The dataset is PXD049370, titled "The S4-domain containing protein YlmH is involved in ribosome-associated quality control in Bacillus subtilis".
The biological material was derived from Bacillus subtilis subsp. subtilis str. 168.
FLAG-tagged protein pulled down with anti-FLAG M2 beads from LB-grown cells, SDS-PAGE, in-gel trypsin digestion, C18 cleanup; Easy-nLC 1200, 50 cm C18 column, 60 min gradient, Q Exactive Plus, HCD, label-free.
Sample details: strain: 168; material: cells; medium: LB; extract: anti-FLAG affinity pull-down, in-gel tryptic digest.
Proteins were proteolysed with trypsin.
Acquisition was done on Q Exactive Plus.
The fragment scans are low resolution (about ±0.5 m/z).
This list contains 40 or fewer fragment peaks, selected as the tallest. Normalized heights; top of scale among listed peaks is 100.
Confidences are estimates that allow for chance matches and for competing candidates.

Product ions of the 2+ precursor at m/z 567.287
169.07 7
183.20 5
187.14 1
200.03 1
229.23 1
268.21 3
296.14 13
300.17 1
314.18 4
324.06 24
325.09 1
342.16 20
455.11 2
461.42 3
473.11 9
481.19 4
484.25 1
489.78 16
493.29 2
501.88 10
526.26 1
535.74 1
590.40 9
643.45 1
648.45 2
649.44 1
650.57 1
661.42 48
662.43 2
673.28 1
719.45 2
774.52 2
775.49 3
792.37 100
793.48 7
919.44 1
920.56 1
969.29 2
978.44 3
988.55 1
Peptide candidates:
1. [Acetyl]-LWMAENTVK | 60%
Measured neutral mass: 1132.559 Da
Annotated peaks:
  296.14 y5++
  314.18 a2
  324.06 b2-H2O
  342.16 b2
  455.11 b3-H2O
  461.42 y4
  473.11 b3
  489.78 y8++
  590.40 y5
  661.42 y6
  662.43 y6 isotope
  775.49 y7-NH3
  792.37 y7
  793.48 y7 isotope
  969.29 b8-H2O
  978.44 y8